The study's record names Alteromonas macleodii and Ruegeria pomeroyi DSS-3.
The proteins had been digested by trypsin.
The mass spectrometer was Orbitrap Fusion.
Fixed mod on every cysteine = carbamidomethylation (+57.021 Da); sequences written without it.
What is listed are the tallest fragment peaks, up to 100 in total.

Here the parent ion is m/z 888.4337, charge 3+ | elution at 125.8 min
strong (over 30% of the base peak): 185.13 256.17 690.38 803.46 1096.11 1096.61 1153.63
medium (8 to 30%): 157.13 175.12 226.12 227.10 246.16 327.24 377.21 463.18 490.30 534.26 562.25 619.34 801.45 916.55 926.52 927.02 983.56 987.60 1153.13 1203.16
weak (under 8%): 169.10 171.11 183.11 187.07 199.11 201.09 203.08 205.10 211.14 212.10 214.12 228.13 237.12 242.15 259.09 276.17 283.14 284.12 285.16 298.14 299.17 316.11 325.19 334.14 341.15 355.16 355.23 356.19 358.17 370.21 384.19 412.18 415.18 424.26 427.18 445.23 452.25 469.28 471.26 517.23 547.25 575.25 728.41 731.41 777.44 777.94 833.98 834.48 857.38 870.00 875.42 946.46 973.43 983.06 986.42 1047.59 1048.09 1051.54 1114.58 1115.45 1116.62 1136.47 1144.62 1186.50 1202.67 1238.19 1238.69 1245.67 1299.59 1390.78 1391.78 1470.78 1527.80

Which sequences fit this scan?
- FGEEVPEGGAYGPQEEALIAELTTR | 99%

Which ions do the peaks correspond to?
175.12 (y1) | 276.17 (y2) | 377.21 (y3) | 490.30 (y4) | 619.34 (y5) | 690.38 (y6) | 803.46 (y7) | 916.55 (y8) | 1116.62 (y10) | 1245.67 (y11) | 1470.78 (y13) | 1527.80 (y14) | 205.10 (b2) | 334.14 (b3) | 463.18 (b4) | 562.25 (b5) | 973.43 (b10) | 534.26 (a5) | 283.14 (int. GPQ) | 284.12 (int. PEG) | 316.11 (int. GEE) | 341.15 (int. PEGG) | 355.16 (int. PQE) | 412.18 (int. GPQE) | 415.18 (int. GEEV) | 445.23 (int. ELTT) | 575.25 (int. PEGGAY)

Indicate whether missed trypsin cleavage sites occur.
No, none.